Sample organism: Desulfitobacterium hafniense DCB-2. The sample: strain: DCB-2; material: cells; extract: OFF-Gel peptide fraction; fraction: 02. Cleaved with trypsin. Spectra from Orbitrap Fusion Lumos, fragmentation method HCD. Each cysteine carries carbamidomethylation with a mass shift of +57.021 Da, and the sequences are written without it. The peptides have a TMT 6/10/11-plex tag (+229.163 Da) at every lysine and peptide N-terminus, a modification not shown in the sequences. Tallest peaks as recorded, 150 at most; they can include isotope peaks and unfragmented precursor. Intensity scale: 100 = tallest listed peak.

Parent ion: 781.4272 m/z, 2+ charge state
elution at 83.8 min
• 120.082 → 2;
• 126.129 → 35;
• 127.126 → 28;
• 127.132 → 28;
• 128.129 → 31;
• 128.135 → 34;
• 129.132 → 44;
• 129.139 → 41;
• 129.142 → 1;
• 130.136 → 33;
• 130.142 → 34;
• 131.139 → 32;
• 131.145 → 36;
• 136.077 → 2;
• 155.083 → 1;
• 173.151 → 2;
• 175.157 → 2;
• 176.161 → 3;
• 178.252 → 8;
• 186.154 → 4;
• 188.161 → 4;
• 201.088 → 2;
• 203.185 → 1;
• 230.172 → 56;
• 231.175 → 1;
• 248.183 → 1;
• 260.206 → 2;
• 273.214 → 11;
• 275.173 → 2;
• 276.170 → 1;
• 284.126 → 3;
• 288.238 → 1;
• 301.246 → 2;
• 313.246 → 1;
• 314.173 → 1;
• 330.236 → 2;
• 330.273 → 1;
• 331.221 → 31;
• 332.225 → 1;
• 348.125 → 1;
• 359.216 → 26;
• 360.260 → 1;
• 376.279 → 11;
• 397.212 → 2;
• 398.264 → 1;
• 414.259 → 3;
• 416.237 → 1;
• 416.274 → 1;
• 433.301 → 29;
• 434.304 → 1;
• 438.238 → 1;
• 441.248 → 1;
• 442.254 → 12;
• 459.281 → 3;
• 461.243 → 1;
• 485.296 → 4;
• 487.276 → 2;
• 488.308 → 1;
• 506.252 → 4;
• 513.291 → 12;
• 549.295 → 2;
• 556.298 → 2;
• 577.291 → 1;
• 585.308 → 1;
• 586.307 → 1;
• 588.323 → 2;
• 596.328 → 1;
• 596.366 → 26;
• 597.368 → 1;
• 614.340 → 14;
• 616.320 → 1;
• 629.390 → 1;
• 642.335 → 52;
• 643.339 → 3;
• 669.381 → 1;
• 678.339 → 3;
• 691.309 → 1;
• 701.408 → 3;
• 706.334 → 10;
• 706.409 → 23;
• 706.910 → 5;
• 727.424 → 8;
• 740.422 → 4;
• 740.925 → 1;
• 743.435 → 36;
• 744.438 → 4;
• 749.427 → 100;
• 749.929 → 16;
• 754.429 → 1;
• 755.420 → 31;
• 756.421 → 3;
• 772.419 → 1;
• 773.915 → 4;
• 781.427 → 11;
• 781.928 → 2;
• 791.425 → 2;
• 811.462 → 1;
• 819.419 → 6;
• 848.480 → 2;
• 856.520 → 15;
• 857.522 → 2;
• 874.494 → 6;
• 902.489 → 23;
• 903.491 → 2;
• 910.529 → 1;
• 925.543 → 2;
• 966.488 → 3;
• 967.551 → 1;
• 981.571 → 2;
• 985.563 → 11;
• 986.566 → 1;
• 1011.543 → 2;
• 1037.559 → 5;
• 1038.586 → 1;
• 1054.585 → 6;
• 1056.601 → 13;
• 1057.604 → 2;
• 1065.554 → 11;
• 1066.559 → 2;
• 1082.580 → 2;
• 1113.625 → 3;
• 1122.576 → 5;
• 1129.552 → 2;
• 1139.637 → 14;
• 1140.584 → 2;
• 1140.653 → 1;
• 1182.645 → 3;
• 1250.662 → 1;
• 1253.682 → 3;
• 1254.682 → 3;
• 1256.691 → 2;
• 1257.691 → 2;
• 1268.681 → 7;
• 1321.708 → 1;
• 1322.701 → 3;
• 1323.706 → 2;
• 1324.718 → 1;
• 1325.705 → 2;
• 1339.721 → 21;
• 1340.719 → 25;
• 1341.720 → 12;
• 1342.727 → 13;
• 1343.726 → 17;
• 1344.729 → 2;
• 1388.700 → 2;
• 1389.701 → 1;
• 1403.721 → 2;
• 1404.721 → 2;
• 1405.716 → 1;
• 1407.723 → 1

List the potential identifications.
EM(+15.99)AEIFYGK, probability 0.99

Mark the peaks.
120.082	imm F
126.129	reporter
127.126	reporter
127.132	reporter
128.129	reporter
128.135	reporter
129.132	reporter
129.139	reporter
129.142	reporter
130.136	reporter
130.142	reporter
131.139	reporter
131.145	reporter
136.077	imm Y
230.172	cleaved tag
231.175	cleaved tag isotope
314.173	internal AEI
331.221	a1
332.225	a1 isotope
348.125	internal M(+15.99)AE
359.216	b1
376.279	y1
416.274	y2-NH3
433.301	y2
434.304	y2 isotope
442.254	b2-CH4SO
461.243	internal AEIF
506.252	b2
513.291	b3-CH4SO
549.295	a3
577.291	b3
596.366	y3
597.368	y3 isotope
642.335	b4-CH4SO
643.339	b4-CH4SO isotope
678.339	a4
706.334	b4
743.435	y4
744.438	y4 isotope
749.427	prec-CH4SO^2
749.929	prec-CH4SO^2 isotope
755.420	b5-CH4SO
756.421	b5-CH4SO isotope
772.419	prec-H2O^2
781.427	prec^2
781.928	prec^2 isotope
791.425	a5
819.419	b5
856.520	y5
857.522	y5 isotope
902.489	b6-CH4SO
903.491	b6-CH4SO isotope
966.488	b6
967.551	y6-H2O
985.563	y6
986.566	y6 isotope
1038.586	y7-H2O
1056.601	y7
1057.604	y7 isotope
1065.554	b7-CH4SO
1066.559	b7-CH4SO isotope
1122.576	b8-CH4SO
1129.552	b7
1139.637	y8-CH4SO

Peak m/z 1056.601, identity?
m/z: 1056.601 | Ion: y7 | Description: the last 7 residues (AEIFYGK), charge 1+

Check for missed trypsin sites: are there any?
The peptide contains none.

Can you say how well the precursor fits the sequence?
Taking 781.4205 as the calculated m/z, the error equals +8.6 ppm.

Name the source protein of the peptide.
S-adenosylmethionine decarboxylase proenzyme (speD, B8G177), residues 263 to 271.